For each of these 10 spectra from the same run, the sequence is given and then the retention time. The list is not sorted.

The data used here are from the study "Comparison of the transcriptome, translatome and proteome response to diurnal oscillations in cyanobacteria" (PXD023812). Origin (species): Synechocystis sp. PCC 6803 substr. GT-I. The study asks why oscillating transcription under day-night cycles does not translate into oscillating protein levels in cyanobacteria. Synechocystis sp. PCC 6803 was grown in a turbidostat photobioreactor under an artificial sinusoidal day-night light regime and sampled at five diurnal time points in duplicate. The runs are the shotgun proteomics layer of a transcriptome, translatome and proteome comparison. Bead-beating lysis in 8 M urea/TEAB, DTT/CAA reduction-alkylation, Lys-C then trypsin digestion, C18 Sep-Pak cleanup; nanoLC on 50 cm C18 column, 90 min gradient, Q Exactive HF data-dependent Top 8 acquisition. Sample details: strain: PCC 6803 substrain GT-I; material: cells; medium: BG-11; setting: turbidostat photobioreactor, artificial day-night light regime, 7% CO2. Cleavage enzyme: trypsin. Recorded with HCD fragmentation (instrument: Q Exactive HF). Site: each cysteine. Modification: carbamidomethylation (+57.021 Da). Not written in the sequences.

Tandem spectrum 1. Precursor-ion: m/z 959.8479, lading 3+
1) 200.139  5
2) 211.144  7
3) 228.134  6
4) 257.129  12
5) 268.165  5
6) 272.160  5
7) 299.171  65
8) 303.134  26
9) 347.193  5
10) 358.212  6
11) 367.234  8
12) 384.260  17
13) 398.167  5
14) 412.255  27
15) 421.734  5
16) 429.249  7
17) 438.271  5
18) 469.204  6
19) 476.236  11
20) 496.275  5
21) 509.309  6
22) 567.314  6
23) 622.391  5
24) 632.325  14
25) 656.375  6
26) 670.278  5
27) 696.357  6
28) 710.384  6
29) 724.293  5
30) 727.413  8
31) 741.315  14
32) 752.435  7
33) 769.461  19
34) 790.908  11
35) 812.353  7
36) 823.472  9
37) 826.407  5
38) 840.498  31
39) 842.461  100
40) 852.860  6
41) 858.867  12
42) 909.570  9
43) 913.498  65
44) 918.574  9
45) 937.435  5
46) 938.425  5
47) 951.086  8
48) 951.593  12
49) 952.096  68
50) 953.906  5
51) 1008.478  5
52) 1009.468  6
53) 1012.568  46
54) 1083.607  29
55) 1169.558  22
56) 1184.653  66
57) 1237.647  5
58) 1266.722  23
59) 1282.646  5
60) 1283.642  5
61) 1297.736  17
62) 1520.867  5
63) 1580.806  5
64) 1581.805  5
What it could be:
1. ALNLPLFAPDNAASNAITAVAPLGVEAEK (99%)
Assignments: 347.193 = y3+; 476.236 = y4+; 632.325 = y6+; 842.461 = y8+; 421.734 = y8++; 913.498 = y9+; 1012.568 = y10+; 1083.607 = y11+; 1184.653 = y12+; 1297.736 = y13+; 299.171 = b3+; 412.255 = b4+; 509.309 = b5+; 622.391 = b6+; 769.461 = b7+; 840.498 = b8+; 1237.647 = b12+; 1580.806 = b16+; 752.435 = b7-NH3+; 823.472 = b8-NH3+; 384.260 = a4+; 200.139 = int LN-CO; 211.144 = int LP; 228.134 = int LN; 268.165 = int VAP; 272.160 = int TAV; 358.212 = int PLF; 367.234 = int PLGV; 398.167 = int APDN; 429.249 = int PLFA; 438.271 = int LNLP; 469.204 = int PDNAA; 496.275 = int PLGVE; 567.314 = int PLGVEA; 1581.805 = b16+ isotope
tR = 68.9 min

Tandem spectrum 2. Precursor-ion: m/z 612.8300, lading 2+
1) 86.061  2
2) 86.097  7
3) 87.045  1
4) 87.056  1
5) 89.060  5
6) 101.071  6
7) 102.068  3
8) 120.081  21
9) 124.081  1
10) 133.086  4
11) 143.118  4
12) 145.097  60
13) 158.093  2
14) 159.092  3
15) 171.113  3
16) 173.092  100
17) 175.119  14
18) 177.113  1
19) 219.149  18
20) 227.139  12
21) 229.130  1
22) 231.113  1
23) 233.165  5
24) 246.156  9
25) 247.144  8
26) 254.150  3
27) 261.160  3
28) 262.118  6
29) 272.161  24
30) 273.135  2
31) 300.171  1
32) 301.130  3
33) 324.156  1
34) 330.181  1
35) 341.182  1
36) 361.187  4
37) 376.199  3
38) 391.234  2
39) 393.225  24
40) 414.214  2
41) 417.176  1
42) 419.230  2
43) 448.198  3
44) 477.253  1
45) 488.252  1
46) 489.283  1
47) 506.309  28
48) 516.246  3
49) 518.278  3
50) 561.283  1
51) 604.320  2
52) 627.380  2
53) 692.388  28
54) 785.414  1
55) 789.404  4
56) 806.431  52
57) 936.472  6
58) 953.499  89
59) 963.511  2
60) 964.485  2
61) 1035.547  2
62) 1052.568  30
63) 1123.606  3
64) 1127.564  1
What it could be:
1. TAVFNWLFAR (99%)
Assignments: 175.119 = y1+; 246.156 = y2+; 393.225 = y3+; 506.309 = y4+; 692.388 = y5+; 806.431 = y6+; 953.499 = y7+; 477.253 = y7++; 1052.568 = y8+; 1123.606 = y9+; 173.092 = b2+; 272.161 = b3+; 419.230 = b4+; 158.093 = y1-NH3+; 229.130 = y2-NH3+; 376.199 = y3-NH3+; 489.283 = y4-NH3+; 789.404 = y6-NH3+; 936.472 = y7-NH3+; 1035.547 = y8-NH3+; 518.278 = y8-NH3++; 254.150 = b3-H2O+; 516.246 = b5-NH3+; 145.097 = a2+; 391.234 = a4+; 604.320 = p-NH3++; 143.118 = int AV-CO; 171.113 = int AV; 219.149 = int VF-CO; 233.165 = int LF-CO; 247.144 = int VF; 261.160 = int LF; 262.118 = int FN; 273.135 = int NW-CO; 300.171 = int WL; 301.130 = int NW; 361.187 = int VFN; 414.214 = int NWL; 448.198 = int FNW; 561.283 = int FNWL; 86.097 = L/I immonium; 87.056 = N immonium; 120.081 = F immonium; 159.092 = W immonium
tR = 61.5 min

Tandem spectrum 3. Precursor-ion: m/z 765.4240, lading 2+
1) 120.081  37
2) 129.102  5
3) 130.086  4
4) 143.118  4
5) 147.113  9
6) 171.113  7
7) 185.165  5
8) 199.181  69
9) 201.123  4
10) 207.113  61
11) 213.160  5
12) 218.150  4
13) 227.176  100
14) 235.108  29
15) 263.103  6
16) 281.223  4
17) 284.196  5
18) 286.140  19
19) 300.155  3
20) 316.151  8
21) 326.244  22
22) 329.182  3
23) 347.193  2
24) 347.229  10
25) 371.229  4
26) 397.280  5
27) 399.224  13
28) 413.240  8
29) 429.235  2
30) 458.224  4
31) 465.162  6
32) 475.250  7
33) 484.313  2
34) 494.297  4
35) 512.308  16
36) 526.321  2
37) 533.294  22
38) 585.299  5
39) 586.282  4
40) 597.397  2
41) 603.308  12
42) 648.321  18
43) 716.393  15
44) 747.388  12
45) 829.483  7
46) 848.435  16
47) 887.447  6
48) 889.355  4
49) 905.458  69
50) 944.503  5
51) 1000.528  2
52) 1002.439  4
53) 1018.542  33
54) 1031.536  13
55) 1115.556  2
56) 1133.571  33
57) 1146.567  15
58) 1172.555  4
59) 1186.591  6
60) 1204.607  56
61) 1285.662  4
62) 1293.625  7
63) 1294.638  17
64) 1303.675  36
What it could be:
1. ILVADLGTVDGESLK (99%)
Assignments: 147.113 = y1+; 347.229 = y3+; 533.294 = y5+; 648.321 = y6+; 747.388 = y7+; 848.435 = y8+; 905.458 = y9+; 1018.542 = y10+; 1133.571 = y11+; 1204.607 = y12+; 1303.675 = y13+; 227.176 = b2+; 326.244 = b3+; 397.280 = b4+; 512.308 = b5+; 129.102 = y1-H2O+; 130.086 = y1-NH3+; 887.447 = y9-H2O+; 1000.528 = y10-H2O+; 1115.556 = y11-H2O+; 1186.591 = y12-H2O+; 1285.662 = y13-H2O+; 494.297 = b5-H2O+; 199.181 = a2+; 484.313 = a5+; 143.118 = int VA-CO; 171.113 = int VA; 185.165 = int LV-CO; 201.123 = int TV; 213.160 = int LV; 284.196 = int LVA; 286.140 = int VAD; 300.155 = int ADL; 316.151 = int TVD; 371.229 = int LGTV; 399.224 = int LVAD
Probably mixed in: SFFDSDIIQQEAK, 2+, precursor 764.37. Ions: 218.150 = y2+; 235.108 = b2+; 347.193 = y3+; 475.250 = y4+; 603.308 = y5+; 716.393 = y6+; 829.483 = y7+; 944.503 = y8+; 1031.536 = y9+; 1146.567 = y10+; 1293.625 = y11+
tR = 49.3 min

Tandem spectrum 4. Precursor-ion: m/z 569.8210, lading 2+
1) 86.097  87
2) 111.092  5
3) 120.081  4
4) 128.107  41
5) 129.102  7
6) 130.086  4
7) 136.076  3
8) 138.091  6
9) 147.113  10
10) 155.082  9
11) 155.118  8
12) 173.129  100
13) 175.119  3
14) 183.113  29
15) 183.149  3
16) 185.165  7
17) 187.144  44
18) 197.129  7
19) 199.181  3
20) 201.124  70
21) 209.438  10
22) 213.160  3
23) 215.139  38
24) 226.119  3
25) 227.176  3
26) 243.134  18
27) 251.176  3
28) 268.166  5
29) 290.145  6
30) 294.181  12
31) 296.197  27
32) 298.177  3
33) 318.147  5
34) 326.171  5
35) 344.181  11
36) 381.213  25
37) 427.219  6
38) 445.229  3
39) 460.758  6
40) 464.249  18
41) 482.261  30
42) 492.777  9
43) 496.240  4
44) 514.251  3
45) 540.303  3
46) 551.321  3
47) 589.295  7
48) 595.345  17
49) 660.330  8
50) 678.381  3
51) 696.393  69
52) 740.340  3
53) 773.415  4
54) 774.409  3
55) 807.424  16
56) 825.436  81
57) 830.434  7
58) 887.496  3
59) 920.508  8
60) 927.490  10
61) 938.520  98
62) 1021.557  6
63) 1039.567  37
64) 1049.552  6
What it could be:
1. VTLETLTSFK (99%)
Assignments: 147.113 = y1+; 294.181 = y2+; 381.213 = y3+; 482.261 = y4+; 595.345 = y5+; 298.177 = y5++; 696.393 = y6+; 825.436 = y7+; 938.520 = y8+; 1039.567 = y9+; 201.124 = b2+; 129.102 = y1-H2O+; 130.086 = y1-NH3+; 464.249 = y4-H2O+; 678.381 = y6-H2O+; 807.424 = y7-H2O+; 920.508 = y8-H2O+; 460.758 = y8-H2O++; 1021.557 = y9-H2O+; 183.113 = b2-H2O+; 296.197 = b3-H2O+; 173.129 = a2+; 187.144 = int TL-CO; 197.129 = int TL-H2O; 215.139 = int TL; 243.134 = int LE; 326.171 = int TLE-H2O; 344.181 = int TLE; 445.229 = int TLET; 86.097 = L/I immonium; 120.081 = F immonium
Probably mixed in: VLPGIAALDDR, 2+, precursor 570.32. Ions: 175.119 = y1+; 213.160 = b2+; 290.145 = y2+; 589.295 = y5+; 660.330 = y6+; 773.415 = y7+; 830.434 = y8+; 927.490 = y9+
tR = 46.8 min

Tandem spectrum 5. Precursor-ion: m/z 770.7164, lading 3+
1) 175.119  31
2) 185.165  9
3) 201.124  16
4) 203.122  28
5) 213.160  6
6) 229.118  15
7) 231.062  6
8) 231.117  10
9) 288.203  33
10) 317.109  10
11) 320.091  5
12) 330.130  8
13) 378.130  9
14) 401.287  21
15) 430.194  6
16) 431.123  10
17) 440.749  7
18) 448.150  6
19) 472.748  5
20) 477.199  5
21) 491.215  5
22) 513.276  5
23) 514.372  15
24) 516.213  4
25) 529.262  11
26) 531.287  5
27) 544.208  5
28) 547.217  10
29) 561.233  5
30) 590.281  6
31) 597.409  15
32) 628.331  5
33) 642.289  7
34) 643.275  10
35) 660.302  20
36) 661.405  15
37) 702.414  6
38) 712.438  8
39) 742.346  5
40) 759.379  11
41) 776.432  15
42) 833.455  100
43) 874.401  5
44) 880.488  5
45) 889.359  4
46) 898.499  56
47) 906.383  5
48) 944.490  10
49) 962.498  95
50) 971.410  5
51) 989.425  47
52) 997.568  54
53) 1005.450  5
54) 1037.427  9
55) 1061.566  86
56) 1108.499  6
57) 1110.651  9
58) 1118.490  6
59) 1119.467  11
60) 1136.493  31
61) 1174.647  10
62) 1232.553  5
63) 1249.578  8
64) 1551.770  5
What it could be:
1. VMSNDLVDDFIVEGDM(+15.99)LILR (99%)
Assignments: 175.119 = y1+; 288.203 = y2+; 401.287 = y3+; 514.372 = y4+; 661.405 = y5+; 776.432 = y6+; 833.455 = y7+; 962.498 = y8+; 1061.566 = y9+; 531.287 = y9++; 1174.647 = y10+; 1551.770 = y13+; 231.117 = b2+; 547.217 = b5+; 660.302 = b6+; 874.401 = b8+; 989.425 = b9+; 1136.493 = b10+; 1249.578 = b11+; 597.409 = y5-CH4SO+; 712.438 = y6-CH4SO+; 898.499 = y8-CH4SO+; 944.490 = y8-H2O+; 472.748 = y8-H2O++; 997.568 = y9-CH4SO+; 1110.651 = y10-CH4SO+; 642.289 = b6-H2O+; 643.275 = b6-NH3+; 742.346 = b7-NH3+; 971.410 = b9-H2O+; 1118.490 = b10-H2O+; 1119.467 = b10-NH3+; 1232.553 = b11-NH3+; 203.122 = a2+; 1108.499 = a10+; 185.165 = int LV-CO; 201.124 = int DL-CO; 213.160 = int LV; 229.118 = int DL; 231.062 = int DD; 317.109 = int SND; 320.091 = int GDM(+15.99); 330.130 = int VDD; 378.130 = int DDF; 430.194 = int SNDL; 448.150 = int MSND; 477.199 = int VDDF; 491.215 = int DDFI
tR = 77.4 min

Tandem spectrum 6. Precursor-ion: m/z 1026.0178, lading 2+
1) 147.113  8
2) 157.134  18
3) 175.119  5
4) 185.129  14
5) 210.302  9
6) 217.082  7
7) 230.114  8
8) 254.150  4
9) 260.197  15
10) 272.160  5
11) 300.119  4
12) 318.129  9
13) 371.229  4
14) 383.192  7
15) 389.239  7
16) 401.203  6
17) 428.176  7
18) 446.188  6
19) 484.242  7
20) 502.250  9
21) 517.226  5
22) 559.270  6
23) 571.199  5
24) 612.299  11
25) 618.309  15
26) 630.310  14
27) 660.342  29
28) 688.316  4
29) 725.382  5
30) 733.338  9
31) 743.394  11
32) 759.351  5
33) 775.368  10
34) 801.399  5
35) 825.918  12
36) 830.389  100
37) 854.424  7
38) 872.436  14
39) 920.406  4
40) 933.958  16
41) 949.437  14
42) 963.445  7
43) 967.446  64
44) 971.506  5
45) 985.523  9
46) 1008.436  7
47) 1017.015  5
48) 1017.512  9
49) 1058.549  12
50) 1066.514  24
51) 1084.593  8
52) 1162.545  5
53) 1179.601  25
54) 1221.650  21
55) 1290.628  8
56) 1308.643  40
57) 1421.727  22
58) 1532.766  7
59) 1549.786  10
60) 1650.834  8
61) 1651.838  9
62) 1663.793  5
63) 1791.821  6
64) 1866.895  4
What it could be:
1. AISETQIELVHPDNDELK (99%)
Assignments: 147.113 = y1+; 260.197 = y2+; 389.239 = y3+; 618.309 = y5+; 733.338 = y6+; 830.389 = y7+; 967.446 = y8+; 1066.514 = y9+; 1179.601 = y10+; 1308.643 = y11+; 1421.727 = y12+; 1549.786 = y13+; 1650.834 = y14+; 825.918 = y14++; 1866.895 = y16+; 933.958 = y16++; 185.129 = b2+; 272.160 = b3+; 401.203 = b4+; 502.250 = b5+; 630.310 = b6+; 743.394 = b7+; 872.436 = b8+; 985.523 = b9+; 1084.593 = b10+; 1221.650 = b11+; 371.229 = y3-H2O+; 949.437 = y8-H2O+; 1290.628 = y11-H2O+; 1532.766 = y13-NH3+; 254.150 = b3-H2O+; 383.192 = b4-H2O+; 484.242 = b5-H2O+; 612.299 = b6-H2O+; 725.382 = b7-H2O+; 854.424 = b8-H2O+; 157.134 = a2+; 1017.015 = p-H2O++; 1017.512 = p-NH3++; 217.082 = int SE; 230.114 = int TQ; 300.119 = int SET-H2O; 318.129 = int SET; 446.188 = int SETQ; 571.199 = int PDNDE; 1651.838 = y14+ isotope
tR = 39.3 min

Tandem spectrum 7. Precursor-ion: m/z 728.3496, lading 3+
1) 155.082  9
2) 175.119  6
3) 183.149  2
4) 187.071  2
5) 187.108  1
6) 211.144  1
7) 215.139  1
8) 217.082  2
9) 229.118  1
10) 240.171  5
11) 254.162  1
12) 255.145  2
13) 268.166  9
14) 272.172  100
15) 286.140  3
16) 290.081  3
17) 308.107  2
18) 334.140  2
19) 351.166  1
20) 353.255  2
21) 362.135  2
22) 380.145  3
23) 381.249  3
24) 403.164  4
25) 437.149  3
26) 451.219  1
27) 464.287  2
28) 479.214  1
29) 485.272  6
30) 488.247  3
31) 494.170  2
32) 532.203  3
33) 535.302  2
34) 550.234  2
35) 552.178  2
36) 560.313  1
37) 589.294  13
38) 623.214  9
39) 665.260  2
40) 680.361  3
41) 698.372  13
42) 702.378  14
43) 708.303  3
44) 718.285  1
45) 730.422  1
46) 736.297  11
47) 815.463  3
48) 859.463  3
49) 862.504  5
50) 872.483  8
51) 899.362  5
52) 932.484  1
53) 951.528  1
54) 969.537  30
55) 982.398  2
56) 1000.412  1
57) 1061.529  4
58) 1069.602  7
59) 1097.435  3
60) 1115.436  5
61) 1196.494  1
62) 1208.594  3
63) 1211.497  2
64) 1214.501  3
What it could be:
1. ADFCEIYTDVPGILTTDPR (99%)
Assignments: 175.119 = y1+; 272.172 = y2+; 488.247 = y4+; 589.294 = y5+; 702.378 = y6+; 815.463 = y7+; 872.483 = y8+; 969.537 = y9+; 485.272 = y9++; 187.071 = b2+; 334.140 = b3+; 494.170 = b4+; 623.214 = b5+; 736.297 = b6+; 899.362 = b7+; 1000.412 = b8+; 1115.436 = b9+; 1214.501 = b10+; 254.162 = y2-H2O+; 255.145 = y2-NH3+; 951.528 = y9-H2O+; 718.285 = b6-H2O+; 982.398 = b8-H2O+; 1097.435 = b9-H2O+; 1196.494 = b10-H2O+; 708.303 = a6+; 155.082 = int PG; 215.139 = int LT; 217.082 = int TD; 268.166 = int PGI; 290.081 = int CE; 308.107 = int FC; 362.135 = int YTD-H2O; 380.145 = int YTD; 381.249 = int PGIL; 403.164 = int CEI; 437.149 = int FCE; 479.214 = int YTDV; 550.234 = int FCEI; 552.178 = int DFCE
tR = 60.3 min

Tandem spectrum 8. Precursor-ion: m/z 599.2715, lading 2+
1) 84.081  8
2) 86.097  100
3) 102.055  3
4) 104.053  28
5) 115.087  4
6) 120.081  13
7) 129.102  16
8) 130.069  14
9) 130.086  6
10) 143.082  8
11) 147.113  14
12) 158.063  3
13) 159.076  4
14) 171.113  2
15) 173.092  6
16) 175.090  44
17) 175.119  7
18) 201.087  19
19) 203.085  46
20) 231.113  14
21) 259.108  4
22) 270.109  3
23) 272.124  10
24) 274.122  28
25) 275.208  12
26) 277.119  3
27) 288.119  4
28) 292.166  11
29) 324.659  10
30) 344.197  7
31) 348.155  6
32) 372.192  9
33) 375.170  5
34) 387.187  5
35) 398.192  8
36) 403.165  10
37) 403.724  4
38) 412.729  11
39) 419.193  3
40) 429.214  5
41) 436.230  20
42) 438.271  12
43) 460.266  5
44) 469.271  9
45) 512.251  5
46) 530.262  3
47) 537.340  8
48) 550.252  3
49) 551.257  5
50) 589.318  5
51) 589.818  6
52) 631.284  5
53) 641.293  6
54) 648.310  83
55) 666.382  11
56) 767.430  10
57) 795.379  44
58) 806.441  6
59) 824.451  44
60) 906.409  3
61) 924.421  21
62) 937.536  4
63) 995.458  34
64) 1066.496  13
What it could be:
1. MAAEFPDNFR (99%)
Assignments: 175.119 = y1+; 436.230 = y3+; 551.257 = y4+; 648.310 = y5+; 324.659 = y5++; 795.379 = y6+; 398.192 = y6++; 924.421 = y7+; 995.458 = y8+; 1066.496 = y9+; 203.085 = b2+; 274.122 = b3+; 403.165 = b4+; 631.284 = y5-NH3+; 906.409 = y7-H2O+; 175.090 = a2+; 375.170 = a4+; 115.087 = int AA-CO; 143.082 = int AA; 173.092 = int AE-CO; 201.087 = int AE; 259.108 = int EF-H2O; 272.124 = int AAE; 277.119 = int EF; 348.155 = int AEF; 419.193 = int AAEF; 102.055 = E immonium; 104.053 = M immonium; 120.081 = F immonium
tR = 40.6 min

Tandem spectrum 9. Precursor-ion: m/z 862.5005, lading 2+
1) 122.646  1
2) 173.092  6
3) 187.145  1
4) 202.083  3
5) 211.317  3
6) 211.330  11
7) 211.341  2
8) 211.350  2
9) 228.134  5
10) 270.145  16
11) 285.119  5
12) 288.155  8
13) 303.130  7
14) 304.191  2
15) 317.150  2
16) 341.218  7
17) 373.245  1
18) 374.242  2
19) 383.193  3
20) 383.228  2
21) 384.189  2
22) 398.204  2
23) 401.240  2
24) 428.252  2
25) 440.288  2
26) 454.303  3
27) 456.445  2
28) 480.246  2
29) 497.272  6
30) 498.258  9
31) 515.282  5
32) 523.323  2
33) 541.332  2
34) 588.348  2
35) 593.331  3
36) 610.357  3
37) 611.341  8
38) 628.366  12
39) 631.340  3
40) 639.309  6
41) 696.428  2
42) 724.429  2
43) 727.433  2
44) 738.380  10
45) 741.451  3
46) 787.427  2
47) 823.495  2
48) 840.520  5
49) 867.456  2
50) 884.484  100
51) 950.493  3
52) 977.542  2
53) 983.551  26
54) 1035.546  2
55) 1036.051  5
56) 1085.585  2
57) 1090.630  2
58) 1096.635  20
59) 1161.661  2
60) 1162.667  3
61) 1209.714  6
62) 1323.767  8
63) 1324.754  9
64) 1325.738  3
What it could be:
1. SSLINLLVPGVEQQVK (99%)
Assignments: 374.242 = y3+; 631.340 = y5+; 787.427 = y7+; 884.484 = y8+; 983.551 = y9+; 1096.635 = y10+; 1209.714 = y11+; 1323.767 = y12+; 288.155 = b3+; 401.240 = b4+; 515.282 = b5+; 628.366 = b6+; 741.451 = b7+; 840.520 = b8+; 867.456 = y8-NH3+; 270.145 = b3-H2O+; 383.228 = b4-H2O+; 497.272 = b5-H2O+; 498.258 = b5-NH3+; 610.357 = b6-H2O+; 611.341 = b6-NH3+; 724.429 = b7-NH3+; 823.495 = b8-NH3+; 373.245 = a4+; 228.134 = int IN; 341.218 = int LIN; 383.193 = int PGVE; 428.252 = int SLIN; 440.288 = int NLLV; 454.303 = int LINL; 639.309 = int PGVEQQ
tR = 60.6 min

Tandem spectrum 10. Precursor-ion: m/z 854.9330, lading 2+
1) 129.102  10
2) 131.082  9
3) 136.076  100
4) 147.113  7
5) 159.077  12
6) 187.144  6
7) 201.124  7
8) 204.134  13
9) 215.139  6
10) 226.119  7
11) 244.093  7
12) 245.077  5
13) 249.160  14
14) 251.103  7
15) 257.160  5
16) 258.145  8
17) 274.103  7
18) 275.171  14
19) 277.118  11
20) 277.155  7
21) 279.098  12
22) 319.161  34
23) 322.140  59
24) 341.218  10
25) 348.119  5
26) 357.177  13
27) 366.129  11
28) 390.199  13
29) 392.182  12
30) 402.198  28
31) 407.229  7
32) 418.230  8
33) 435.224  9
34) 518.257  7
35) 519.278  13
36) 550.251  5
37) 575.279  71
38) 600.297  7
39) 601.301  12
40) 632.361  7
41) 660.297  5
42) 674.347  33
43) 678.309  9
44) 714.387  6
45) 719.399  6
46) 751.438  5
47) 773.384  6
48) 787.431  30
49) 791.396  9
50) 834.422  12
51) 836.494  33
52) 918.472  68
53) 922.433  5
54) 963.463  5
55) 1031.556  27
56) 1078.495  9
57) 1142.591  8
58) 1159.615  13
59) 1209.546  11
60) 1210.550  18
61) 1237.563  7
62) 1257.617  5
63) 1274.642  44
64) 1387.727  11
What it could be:
1. SAYIDQIMLVGQDQK (99%)
Assignments: 147.113 = y1+; 275.171 = y2+; 390.199 = y3+; 518.257 = y4+; 575.279 = y5+; 674.347 = y6+; 787.431 = y7+; 918.472 = y8+; 1031.556 = y9+; 1159.615 = y10+; 1274.642 = y11+; 1387.727 = y12+; 159.077 = b2+; 322.140 = b3+; 435.224 = b4+; 550.251 = b5+; 678.309 = b6+; 791.396 = b7+; 922.433 = b8+; 129.102 = y1-H2O+; 257.160 = y2-H2O+; 258.145 = y2-NH3+; 1142.591 = y10-NH3+; 1257.617 = y11-NH3+; 660.297 = b6-H2O+; 773.384 = b7-H2O+; 131.082 = a2+; 407.229 = a4+; 244.093 = int DQ; 249.160 = int YI-CO; 277.155 = int YI; 357.177 = int IDQ; 392.182 = int YID; 136.076 = Y immonium
tR = 50.5 min